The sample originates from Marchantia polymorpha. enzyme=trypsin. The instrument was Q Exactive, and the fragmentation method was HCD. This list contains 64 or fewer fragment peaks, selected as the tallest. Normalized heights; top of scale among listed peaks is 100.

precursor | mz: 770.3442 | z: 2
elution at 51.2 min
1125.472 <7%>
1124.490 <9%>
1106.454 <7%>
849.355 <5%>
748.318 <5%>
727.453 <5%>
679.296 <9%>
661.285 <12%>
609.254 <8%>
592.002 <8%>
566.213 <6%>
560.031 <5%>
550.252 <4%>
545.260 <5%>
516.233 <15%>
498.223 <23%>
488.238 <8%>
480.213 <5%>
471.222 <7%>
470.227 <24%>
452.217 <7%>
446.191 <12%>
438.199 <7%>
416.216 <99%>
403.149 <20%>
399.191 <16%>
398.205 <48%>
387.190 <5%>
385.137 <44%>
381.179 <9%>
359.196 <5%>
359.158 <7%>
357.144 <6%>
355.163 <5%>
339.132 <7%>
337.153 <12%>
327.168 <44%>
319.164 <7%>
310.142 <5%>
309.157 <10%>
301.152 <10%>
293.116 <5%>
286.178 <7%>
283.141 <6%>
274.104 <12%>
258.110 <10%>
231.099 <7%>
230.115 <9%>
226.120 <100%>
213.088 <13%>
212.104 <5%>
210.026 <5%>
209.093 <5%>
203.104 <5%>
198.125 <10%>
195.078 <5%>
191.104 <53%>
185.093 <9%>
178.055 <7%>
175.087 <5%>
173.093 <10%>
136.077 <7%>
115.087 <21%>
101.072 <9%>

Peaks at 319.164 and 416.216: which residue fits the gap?
gap=97.052; residue=proline (P); residue mass=97.053

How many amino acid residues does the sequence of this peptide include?
It contains 14 residues.

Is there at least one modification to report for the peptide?
Nope.

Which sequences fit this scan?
{"ETGDIYSTQEPQTA": "almost certain, 99%"}

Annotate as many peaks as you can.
[(226.120, "PQ internal"), (416.216, "y4"), (191.104, "y2"), (398.205, "y4-H2O"), (385.137, "b4-H2O"), (327.168, "PQT internal"), (498.223, "b5-H2O"), (403.149, "b4"), (399.191, "y4-NH3"), (516.233, "b5"), (213.088, "b2-H2O"), (661.285, "b6-H2O"), (274.104, "TGD internal"), (337.153, "QEP-H2O internal"), (446.191, "STQE internal"), (198.125, "PQ-CO internal"), (301.152, "y3-H2O"), (258.110, "QE internal"), (173.093, "y2-H2O"), (309.157, "PQT-H2O internal"), (230.115, "TQ internal"), (101.072, "Q immonium"), (679.296, "b6"), (1124.490, "b10"), (488.238, "a5"), (319.164, "y3"), (136.077, "Y immonium"), (231.099, "b2"), (359.158, "TQE internal"), (212.104, "TQ-H2O internal"), (387.190, "TGDI internal"), (203.104, "a2"), (480.213, "YSTQ internal"), (748.318, "b7-H2O"), (355.163, "QEP internal"), (545.260, "y5")]